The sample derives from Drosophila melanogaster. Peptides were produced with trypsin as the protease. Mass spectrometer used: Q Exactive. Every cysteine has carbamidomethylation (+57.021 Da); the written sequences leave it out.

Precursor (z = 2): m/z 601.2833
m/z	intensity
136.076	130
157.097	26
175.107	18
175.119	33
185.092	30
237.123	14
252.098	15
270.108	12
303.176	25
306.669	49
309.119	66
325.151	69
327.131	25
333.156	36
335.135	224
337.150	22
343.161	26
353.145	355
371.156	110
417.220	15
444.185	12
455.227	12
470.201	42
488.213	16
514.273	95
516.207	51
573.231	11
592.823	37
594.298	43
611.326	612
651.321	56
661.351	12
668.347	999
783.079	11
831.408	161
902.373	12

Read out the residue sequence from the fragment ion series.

The uncharged mass of the precursor at m/z 601.2833 (2+) is 1200.552 Da.

Reading from the C-terminal end, the y series starts at water plus a proton (19.018):
y1 175.119: +156.101 = R
y2 303.176: +128.057 = Q
y3 417.220: +114.044 = N
y4 514.273: +97.053 = P
y5 611.326: +97.053 = P
y6 668.347: +57.021 = G
y7 831.408: +163.061 = Y
Mass difference, last y ion to MH+: 370.15 = residues not identified by this step

Reading the b ions from the N-terminus, with a proton (1.007) as the start:
b(n) 270.108: +269.101 = residues not identified by this step
b(n) 371.156: +101.048 = T

What the steps support is [269.101 Da]TYGPPNQR; they leave the rest open.

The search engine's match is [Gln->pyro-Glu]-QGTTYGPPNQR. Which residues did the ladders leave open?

269.101 Da is [Gln->pyro-Glu]-QGT, whose residues add up to 269.101.
Its calculated mass is 1200.552 Da, and the precursor gives 1200.552.

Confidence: almost certain
Assigned peaks: 668.347 is y6, 611.326 is y5, 353.145 is b4-H2O, 831.408 is y7, 136.076 is imm(Y), 371.156 is b4, 514.273 is y4, 651.321 is y6-NH3, 516.207 is b5-H2O, 594.298 is y5-NH3, 175.119 is y1, 343.161 is a4, 303.176 is y2, 417.220 is y3, 252.098 is b3-H2O, 270.108 is b3, 573.231 is b6-H2O